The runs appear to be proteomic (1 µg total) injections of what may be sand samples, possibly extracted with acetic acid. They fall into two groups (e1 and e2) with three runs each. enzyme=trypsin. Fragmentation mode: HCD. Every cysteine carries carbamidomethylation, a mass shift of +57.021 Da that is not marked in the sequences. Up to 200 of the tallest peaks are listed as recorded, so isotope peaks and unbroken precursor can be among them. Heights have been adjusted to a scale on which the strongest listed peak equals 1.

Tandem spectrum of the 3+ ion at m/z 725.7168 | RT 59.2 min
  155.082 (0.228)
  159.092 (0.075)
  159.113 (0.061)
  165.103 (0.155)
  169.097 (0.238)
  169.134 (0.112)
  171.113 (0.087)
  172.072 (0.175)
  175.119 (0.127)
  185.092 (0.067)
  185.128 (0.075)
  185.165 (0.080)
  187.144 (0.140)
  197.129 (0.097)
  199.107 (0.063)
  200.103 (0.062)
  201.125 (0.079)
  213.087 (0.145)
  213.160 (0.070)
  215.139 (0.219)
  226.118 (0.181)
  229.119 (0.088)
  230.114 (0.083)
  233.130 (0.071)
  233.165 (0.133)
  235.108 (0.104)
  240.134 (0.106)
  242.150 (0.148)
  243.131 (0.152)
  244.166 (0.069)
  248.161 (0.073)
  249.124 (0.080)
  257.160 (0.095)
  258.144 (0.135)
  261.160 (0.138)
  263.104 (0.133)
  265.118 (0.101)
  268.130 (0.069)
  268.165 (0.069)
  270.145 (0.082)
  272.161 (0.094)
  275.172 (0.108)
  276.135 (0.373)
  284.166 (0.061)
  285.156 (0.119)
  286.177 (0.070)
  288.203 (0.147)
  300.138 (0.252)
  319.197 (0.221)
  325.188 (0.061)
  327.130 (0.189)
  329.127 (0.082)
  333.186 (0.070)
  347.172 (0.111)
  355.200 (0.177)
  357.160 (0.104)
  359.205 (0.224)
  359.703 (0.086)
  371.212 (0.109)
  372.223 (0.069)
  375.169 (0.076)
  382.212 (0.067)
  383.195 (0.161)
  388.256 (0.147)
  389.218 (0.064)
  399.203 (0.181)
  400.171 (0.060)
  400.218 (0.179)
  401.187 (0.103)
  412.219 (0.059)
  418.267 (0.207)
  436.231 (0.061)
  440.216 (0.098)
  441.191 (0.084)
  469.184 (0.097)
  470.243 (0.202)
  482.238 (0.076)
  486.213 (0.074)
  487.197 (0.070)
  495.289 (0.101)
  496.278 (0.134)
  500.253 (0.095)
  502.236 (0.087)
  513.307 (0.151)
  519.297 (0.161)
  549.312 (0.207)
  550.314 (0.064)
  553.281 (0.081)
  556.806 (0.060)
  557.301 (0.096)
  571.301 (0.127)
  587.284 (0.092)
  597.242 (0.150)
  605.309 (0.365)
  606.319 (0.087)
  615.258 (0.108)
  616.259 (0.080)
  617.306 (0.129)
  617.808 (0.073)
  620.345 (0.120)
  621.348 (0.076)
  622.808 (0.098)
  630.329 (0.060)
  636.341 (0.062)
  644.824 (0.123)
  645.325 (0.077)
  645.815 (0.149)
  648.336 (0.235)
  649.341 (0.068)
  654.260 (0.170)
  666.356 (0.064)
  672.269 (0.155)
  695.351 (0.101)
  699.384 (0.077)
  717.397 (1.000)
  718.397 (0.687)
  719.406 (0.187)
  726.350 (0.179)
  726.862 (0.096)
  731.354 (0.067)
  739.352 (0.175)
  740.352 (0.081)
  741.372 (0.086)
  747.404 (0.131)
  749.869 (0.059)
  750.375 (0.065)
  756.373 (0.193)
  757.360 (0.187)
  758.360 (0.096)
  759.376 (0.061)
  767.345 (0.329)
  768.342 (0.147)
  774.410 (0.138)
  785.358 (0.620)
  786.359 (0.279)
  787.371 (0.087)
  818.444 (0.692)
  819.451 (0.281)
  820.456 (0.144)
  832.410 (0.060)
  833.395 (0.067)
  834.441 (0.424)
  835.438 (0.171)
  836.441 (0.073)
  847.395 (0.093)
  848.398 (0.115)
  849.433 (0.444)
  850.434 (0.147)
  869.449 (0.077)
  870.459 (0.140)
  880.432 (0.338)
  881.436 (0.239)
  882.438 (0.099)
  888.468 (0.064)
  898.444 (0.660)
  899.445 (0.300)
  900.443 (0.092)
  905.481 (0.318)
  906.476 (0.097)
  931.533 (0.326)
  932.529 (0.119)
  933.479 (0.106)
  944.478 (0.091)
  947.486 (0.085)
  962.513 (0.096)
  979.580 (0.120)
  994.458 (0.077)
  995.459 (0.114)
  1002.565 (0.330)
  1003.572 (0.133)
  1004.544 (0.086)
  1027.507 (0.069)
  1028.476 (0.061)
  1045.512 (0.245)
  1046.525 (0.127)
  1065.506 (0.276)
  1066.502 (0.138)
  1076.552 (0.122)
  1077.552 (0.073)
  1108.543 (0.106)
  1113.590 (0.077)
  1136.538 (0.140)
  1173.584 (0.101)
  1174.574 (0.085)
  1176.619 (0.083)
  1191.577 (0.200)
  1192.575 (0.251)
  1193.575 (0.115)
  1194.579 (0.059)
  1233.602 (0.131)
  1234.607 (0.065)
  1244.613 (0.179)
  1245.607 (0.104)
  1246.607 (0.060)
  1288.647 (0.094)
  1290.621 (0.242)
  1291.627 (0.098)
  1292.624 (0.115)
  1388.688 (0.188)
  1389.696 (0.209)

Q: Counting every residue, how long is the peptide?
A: Number of residues: 20.

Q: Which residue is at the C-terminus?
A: K, lysine.

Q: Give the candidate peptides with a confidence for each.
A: EYGHQGIIFQAITPAMVATK 99%

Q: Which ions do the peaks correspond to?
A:
717.40 y7
818.44 y8
718.40 y7+i
898.44 b8
785.36 b7
880.43 b8-18
1002.57 y10
767.35 b7-18
931.53 y9
899.45 b8+i
819.45 y8+i
786.36 b7+i
300.14 int PAM
1045.51 b9
881.44 b8-18+i
359.21 y7^2
319.20 y3
549.31 y5
418.27 y4
470.24 int PAMVA
719.41 y7+2i
757.36 a7
1244.61 b11
654.26 b6-18
672.27 b6
597.24 b5-18
820.46 y8+2i
1003.57 y10+i
620.35 y6
932.53 y9+i
347.17 int FQA
615.26 b5
1245.61 b11+i
401.19 int TPAM
1173.58 b10
265.12 a2
882.44 b8-18+2i
622.81 b11^2
469.18 b4-18
557.30 y11-17^2
758.36 a7+i
272.16 int VAT
587.28 b10^2
900.44 b8+2i
359.70 y7^2+i
270.15 int TPA
616.26 b5+i
201.13 y4-17^2
699.38 y7-18
1113.59 y11-17
621.35 y6+i
486.21 int YGHQ
248.16 y2
487.20 b4
286.18 int AIT
268.17 int AIT-18
1027.51 b9-18
389.22 int IFQ
550.31 y5+i
436.23 int HQGI
1028.48 b9-17
1246.61 b11+2i
556.81 y11-18^2
Likely also present: QTGIICTIGPACASVEMLQK, 3+, precursor 726.36. Ions: b2 230.11, y2 275.17, y3 388.26, b4 400.22, b5 513.31, y4 519.30, y5 648.34, y6 747.40, y7 834.44, y8 905.48, y9 1065.51, y11 1233.60, y12 1290.62